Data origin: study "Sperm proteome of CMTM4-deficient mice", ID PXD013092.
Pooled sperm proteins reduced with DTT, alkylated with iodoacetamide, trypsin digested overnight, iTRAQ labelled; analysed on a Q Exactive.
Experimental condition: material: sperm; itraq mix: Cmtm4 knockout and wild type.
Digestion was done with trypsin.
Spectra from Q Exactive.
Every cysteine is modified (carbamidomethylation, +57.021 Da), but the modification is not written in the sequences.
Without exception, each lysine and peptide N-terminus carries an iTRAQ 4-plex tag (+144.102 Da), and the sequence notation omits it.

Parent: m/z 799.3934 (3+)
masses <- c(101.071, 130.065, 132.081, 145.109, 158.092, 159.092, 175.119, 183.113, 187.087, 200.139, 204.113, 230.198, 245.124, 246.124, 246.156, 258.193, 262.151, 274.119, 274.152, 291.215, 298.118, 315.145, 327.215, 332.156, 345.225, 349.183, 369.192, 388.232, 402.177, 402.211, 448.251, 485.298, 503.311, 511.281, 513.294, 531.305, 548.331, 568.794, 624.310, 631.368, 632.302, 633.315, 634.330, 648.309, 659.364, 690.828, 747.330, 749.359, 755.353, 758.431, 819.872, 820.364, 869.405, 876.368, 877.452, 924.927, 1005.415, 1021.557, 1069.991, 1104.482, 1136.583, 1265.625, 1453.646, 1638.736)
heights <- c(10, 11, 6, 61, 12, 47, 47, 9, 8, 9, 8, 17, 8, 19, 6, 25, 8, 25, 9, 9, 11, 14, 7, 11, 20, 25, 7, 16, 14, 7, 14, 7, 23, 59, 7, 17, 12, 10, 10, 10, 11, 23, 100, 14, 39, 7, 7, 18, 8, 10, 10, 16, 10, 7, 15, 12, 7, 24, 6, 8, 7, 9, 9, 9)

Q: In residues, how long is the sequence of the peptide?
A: The peptide has 17 residues.

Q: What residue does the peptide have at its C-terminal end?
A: Arginine, i.e. R.

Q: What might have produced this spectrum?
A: LSWQVEEDEDKDWVSSR
Match confidence: 99%

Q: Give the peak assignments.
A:
Imm-Q: 101.071
whole tag: 145.109
y1-17: 158.092
Imm-W: 159.092
y1: 175.119
a1: 230.198
y2-17: 245.124
int(SW-28): 246.124
b1: 258.193
y2: 262.151
int(SW): 274.119
int(WQ): 315.145
b2-18: 327.215
y3-17: 332.156
b2: 345.225
y3: 349.183
int(DK): 388.232
int(SWQ): 402.177
y4: 448.251
a3: 503.311
y7^2+: 511.281
b3-18: 513.294
b3: 531.305
y8^2+: 568.794
y9-18^2+: 624.310
a4: 631.368
int(DEDK): 632.302
y9^2+: 633.315
y5: 634.330
b4: 659.364
y10^2+: 690.828
y6: 749.359
y11^2+: 755.353
b5: 758.431
y12^2+: 819.872
y13^2+: 869.405
y14-17^2+: 924.927
y7: 1021.557
y16^2+: 1069.991
y8: 1136.583
y9: 1265.625
y12: 1638.736

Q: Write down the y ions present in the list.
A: y1, y2, y3, y4, y5, y6, y7, y8, y9, y10, y11, y12, y13 and y16.

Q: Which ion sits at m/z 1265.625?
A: m/z 1265.625 represents y9, namely the last 9 residues (EDKDWVSSR), charge 1+.